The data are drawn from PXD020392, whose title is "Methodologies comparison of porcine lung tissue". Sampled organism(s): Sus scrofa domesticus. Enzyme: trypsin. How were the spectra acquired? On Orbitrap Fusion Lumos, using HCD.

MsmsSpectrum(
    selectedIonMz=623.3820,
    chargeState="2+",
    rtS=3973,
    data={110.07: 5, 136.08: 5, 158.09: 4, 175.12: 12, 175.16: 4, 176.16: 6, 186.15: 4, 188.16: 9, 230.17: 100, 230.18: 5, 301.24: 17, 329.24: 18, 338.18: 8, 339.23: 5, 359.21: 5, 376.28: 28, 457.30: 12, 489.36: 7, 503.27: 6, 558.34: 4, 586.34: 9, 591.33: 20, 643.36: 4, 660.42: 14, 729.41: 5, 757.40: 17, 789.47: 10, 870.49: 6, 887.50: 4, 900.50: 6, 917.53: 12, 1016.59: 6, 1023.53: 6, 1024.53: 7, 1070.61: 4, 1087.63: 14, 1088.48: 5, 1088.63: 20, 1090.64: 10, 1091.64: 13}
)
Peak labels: 230.17: intact tag, 376.28: y1+, 329.24: b1+, 301.24: a1+, 757.40: b5+, 660.42: y4+, 457.30: b2+, 917.53: y6+, 789.47: y5+, 586.34: b3+, 489.36: y2+, 870.49: b6+, 900.50: y6-NH3+, 729.41: a5+, 558.34: a3+, 643.36: b4+
First choice: [+229.1629]-VQEGNLK[+229.1629], very strong
Elemental formula: C49[13C]8H98N12[15N]2O16; Calculated monoisotopic mass: 1244.7494 Da; Mass error: +0.0 ppm; Explained intensity: 59%; Bonds covered: 6 of 6; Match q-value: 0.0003